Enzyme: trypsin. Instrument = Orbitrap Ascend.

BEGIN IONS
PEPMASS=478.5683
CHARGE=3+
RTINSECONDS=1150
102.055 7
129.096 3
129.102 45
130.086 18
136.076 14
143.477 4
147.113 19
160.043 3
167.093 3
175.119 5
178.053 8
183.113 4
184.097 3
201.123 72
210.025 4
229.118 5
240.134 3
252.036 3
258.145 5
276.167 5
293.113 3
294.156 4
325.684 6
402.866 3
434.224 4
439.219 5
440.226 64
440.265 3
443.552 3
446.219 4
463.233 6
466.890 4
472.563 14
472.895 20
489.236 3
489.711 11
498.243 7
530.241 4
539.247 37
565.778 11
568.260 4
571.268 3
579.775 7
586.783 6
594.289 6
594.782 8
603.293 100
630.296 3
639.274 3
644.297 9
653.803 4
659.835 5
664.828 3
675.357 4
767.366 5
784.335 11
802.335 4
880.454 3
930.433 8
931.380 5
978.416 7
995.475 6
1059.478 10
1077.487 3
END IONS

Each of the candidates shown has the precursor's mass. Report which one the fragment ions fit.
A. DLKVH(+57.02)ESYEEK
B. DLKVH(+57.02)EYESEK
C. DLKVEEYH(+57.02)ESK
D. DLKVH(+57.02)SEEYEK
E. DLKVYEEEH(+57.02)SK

D = DLKVH(+57.02)SEEYEK. Matched b and y ions stand at 13 for A, 12 for B, 10 for C, 16 for D and 10 for E.

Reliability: 90%
Ions assigned:
147.11	y1
439.22	y3
568.26	y4
784.34	y6
978.42	y7
489.71	y7++
1077.49	y8
539.25	y8++
603.29	y9++
659.84	y10++
440.23	y10+++
229.12	b2
325.68	b5++
995.48	b8
498.24	b8++
579.78	b9++
644.30	b10++
129.10	y1-H2O
130.09	y1-NH3
258.15	y2-H2O
1059.48	y8-H2O
530.24	y8-H2O++
594.29	y9-H2O++
594.78	y9-NH3++
489.24	b8-H2O++
201.12	a2
472.56	prec-H2O+++
472.90	prec-NH3+++
293.11	internal-EY
294.16	internal-VH(+57.02)
102.06	imm E
136.08	imm Y